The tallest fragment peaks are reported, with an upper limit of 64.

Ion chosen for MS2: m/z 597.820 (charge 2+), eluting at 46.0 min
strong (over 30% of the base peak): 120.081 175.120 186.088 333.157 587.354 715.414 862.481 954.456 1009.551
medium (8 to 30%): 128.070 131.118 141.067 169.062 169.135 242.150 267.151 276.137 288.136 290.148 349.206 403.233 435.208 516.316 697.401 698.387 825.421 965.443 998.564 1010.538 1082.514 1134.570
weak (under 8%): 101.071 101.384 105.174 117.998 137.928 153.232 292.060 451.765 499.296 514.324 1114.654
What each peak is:
m/z 175.120: y1 +R
m/z 290.148: y2 +D
m/z 403.233: y3 +L
m/z 516.316: y4 +L
m/z 587.354: y5 +A
m/z 715.414: y6 +Q
m/z 862.481: y7 +F
m/z 1009.551: y8 +F
m/z 186.088: b2 +AN
m/z 333.157: b3 +F
m/z 697.401: y6-H2O
m/z 698.387: y6-NH3
m/z 349.206: y6-H2O++
m/z 169.062: b2-NH3
m/z 276.137: int FQ
m/z 101.071: Imm-Q
m/z 120.081: Imm-F
Interpretation: ANFFQALLDR
How sure: 99%
Modifications: none
Theoretical neutral mass: 1193.6193 Da
Cleavages seen: 8 of 9
Specificity: one end was not made by the enzyme

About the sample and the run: The biological source of the sample is Desulfofundulus sp. TPOSR. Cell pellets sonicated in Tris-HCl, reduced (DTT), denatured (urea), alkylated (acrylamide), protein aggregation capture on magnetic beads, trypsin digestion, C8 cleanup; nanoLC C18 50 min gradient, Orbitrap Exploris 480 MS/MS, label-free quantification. Experimental condition: strain: TPOSR (DSM 110707); genome: GCF_011393055.1; material: cells; treatment: lactate (20 mM) as electron donor; time: mid-exponential phase. The proteins had been digested by trypsin. These are HCD spectra acquired on Orbitrap Exploris 480.